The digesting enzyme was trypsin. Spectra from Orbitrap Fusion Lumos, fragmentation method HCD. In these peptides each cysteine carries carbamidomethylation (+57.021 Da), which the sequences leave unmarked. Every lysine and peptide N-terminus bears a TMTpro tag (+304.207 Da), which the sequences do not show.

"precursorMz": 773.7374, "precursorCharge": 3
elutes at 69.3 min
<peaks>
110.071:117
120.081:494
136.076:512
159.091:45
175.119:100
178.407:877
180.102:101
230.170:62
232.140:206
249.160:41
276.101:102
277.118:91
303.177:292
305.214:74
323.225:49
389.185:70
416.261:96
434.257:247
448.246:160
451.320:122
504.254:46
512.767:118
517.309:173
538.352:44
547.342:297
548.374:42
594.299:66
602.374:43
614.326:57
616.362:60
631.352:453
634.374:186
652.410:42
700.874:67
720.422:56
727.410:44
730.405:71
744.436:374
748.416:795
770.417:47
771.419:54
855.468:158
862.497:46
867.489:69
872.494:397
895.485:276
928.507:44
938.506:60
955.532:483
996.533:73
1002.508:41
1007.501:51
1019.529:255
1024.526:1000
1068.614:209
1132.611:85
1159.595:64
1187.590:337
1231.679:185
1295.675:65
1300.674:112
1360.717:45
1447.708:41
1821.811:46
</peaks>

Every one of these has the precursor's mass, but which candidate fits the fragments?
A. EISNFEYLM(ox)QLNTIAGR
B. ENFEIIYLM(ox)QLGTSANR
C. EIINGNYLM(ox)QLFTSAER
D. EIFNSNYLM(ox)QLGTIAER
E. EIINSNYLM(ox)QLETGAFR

Answer: A (EISNFEYLM(ox)QLNTIAGR). The matched b and y ions number 20 for A, 2 for B, 3 for C, 4 for D and 3 for E.

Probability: 99%
Peak identities: 175.12 is y_1 | 232.14 is y_2 | 303.18 is y_3 | 416.26 is y_4 | 517.31 is y_5 | 631.35 is y_6 | 744.44 is y_7 | 872.49 is y_8 | 1019.53 is y_9 | 1132.61 is y_10 | 1295.68 is y_11 | 434.26 is b_1 | 547.34 is b_2 | 634.37 is b_3 | 748.42 is b_4 | 895.49 is b_5 | 1024.53 is b_6 | 1187.59 is b_7 | 1300.67 is b_8 | 1447.71 is b_9 | 614.33 is y_6-NH3 | 727.41 is y_7-NH3 | 855.47 is y_8-NH3 | 955.53 is y_9-CH4SO | 1002.51 is y_9-NH3 | 1068.61 is y_10-CH4SO | 1231.68 is y_11-CH4SO | 1360.72 is y_12-CH4SO | 616.36 is b_3-H2O | 730.41 is b_4-H2O | 1007.50 is b_6-NH3 | 720.42 is a_4 | 867.49 is a_5 | 996.53 is a_6 | 1159.60 is a_7 | 276.10 is internal M(ox)Q | 277.12 is internal FE | 389.19 is internal LM(ox)Q | 120.08 is immonium F | 136.08 is immonium Y | 305.21 is tag ion